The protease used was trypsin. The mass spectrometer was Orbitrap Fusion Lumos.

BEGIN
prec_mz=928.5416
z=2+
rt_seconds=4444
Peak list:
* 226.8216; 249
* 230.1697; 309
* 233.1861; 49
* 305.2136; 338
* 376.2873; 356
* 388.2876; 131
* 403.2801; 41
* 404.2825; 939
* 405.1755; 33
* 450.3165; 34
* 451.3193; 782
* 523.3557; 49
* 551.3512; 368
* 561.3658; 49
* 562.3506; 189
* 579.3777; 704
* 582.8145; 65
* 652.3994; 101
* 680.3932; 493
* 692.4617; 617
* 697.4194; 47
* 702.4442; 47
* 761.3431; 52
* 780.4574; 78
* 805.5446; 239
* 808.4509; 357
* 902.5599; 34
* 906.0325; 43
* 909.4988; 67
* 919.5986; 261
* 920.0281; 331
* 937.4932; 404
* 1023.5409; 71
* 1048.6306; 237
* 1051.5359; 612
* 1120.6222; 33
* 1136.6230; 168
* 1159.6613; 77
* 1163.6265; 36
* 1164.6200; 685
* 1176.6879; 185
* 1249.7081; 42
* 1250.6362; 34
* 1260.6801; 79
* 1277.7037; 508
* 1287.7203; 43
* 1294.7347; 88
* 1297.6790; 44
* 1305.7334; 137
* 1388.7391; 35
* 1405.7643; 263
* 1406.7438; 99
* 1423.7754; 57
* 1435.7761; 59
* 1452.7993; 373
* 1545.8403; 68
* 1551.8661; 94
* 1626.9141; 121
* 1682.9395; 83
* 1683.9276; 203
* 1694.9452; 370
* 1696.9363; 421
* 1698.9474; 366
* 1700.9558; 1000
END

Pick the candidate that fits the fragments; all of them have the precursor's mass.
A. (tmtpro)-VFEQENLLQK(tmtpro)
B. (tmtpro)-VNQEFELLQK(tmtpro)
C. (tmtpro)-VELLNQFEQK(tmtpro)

Choice A, (tmtpro)-VFEQENLLQK(tmtpro). b and y ions matched in the spectrum: 17 for A, 10 for B and 6 for C.

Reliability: confident, 99%
Peak labels: 305.2136 -> tag ion; 376.2873 -> a1; 404.2825 -> b1; 405.1755 -> internal FEQ; 451.3193 -> y1; 523.3557 -> a2; 551.3512 -> b2; 561.3658 -> y2-18; 562.3506 -> y2-17; 579.3777 -> y2; 652.3994 -> a3; 680.3932 -> b3; 692.4617 -> y3; 780.4574 -> a4; 805.5446 -> y4; 808.4509 -> b4; 902.5599 -> y5-17; 909.4988 -> a5; 920.0281 -> parent-17(2+); 937.4932 -> b5; 1023.5409 -> a6; 1048.6306 -> y6; 1051.5359 -> b6; 1136.6230 -> a7; 1159.6613 -> y7-17; 1164.6200 -> b7; 1176.6879 -> y7; 1249.7081 -> a8; 1260.6801 -> b8-17; 1277.7037 -> b8; 1287.7203 -> y8-18; 1305.7334 -> y8; 1388.7391 -> b9-17; 1405.7643 -> b9; 1435.7761 -> y9-17; 1452.7993 -> y9